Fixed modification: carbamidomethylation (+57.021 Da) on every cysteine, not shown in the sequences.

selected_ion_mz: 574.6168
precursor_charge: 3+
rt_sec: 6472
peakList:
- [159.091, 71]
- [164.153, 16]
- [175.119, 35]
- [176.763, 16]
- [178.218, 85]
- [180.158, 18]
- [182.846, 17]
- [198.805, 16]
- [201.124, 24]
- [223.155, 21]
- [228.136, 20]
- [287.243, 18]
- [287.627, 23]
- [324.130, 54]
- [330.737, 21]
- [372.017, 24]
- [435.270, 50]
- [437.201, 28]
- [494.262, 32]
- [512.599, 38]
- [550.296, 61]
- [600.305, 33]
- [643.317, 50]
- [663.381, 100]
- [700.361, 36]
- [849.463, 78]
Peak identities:
175.119,y1
435.270,y3
550.296,y4
663.381,y5
849.463,y6
643.317,y10(2+)
512.599,y12(3+)
324.130,b3
437.201,b8(2+)
201.124,int LS
159.091,Imm-W
Candidate sequences:
* GEHLSPDHWLDLFR [99%]
Explained intensity: 60%
Bond coverage: 8 of 13
Source protein: Cytoplasmic dynein 2 heavy chain 1 (DYNC2H1, Q8NCM8)
Observed mass: 1720.829 Da
Order not shown by the fragments: G1-E2, S5-H8, L12-F13

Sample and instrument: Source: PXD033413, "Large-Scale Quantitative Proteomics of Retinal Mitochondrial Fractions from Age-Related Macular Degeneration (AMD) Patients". Sample: Homo sapiens. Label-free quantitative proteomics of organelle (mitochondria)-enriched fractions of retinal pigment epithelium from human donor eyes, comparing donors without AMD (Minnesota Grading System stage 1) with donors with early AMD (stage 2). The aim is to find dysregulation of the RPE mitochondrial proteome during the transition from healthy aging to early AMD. Experimental condition: material: retinal pigment epithelium, organelle-enriched fraction; clinical group: early AMD (Minnesota Grading System stage 2). The proteins had been digested by trypsin. The instrument in this experiment was Orbitrap Fusion Lumos.